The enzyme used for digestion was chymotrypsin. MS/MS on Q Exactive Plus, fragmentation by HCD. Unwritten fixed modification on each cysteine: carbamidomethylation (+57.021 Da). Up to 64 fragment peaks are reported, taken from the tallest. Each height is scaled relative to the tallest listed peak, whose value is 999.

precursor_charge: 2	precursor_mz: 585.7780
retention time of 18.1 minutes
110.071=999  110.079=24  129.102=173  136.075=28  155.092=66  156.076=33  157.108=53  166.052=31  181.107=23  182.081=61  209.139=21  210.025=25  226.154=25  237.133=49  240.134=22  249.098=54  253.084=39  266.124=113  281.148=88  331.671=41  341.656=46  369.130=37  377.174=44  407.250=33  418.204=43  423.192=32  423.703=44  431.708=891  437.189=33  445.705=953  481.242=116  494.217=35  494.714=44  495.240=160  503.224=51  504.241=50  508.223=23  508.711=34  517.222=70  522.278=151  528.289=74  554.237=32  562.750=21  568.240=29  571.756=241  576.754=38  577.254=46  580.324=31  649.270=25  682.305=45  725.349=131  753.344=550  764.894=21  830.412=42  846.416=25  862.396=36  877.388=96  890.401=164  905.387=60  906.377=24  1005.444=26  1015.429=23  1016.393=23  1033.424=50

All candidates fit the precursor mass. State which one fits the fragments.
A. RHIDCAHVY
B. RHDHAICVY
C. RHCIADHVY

RHIDCAHVY (A).

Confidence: near certain, 99%
Peak annotations: 110.071 H immonium, 136.075 Y immonium, 182.081 y1, 209.139 int HV-CO, 237.133 int HV, 281.148 y2, 341.656 b5^2+, 369.130 int CAH, 377.174 b6^2+, 407.250 b3, 418.204 y3, 437.189 b7-NH3^2+, 445.705 b7^2+, 495.240 b8^2+, 522.278 b4, 577.254 parent-NH3^2+, 649.270 y5, 682.305 b5, 725.349 a6, 753.344 b6, 877.388 y7, 890.401 b7